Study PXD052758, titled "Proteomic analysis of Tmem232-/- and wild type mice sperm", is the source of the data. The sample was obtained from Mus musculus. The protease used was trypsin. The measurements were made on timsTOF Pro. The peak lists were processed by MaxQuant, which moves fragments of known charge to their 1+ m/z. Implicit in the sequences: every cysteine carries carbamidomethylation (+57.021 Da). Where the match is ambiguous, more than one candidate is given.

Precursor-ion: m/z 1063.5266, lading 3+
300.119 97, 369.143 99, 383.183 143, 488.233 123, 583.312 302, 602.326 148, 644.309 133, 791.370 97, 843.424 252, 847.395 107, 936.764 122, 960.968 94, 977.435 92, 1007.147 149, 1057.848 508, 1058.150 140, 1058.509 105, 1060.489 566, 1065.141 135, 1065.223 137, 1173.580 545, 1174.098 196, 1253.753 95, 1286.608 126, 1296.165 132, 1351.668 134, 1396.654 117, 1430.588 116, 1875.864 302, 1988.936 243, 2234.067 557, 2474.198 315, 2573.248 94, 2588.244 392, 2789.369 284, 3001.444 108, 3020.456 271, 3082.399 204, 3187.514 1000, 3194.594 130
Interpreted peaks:
y11++	644.309
y16	1875.864
y17	1988.936
y18++	1060.489
y20++	1173.580
y21	2474.198
y22	2588.244
b5	488.233
b8	843.424
y26-NH3	3001.444
b6-H2O	583.312
prec-NH3+++	1057.848
ID: AVTESINQLIMLCTQQAPGQKECDNALR
Chance of being right: 0.90
PTMs: only the fixed ones
Formula: C131H222N40O46S3
Error: +4.9 ppm
Explained intensity: 43%
Bonds covered: 8 of 27
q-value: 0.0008
Source protein: Talin-2 (Tln2, Q71LX4)
Position in protein: 1344-1371
Protein's organism: Mus musculus
Observed mass: 3187.558 Da
Residues whose order the peaks leave open: A1-S5, C13-A17, P18-R28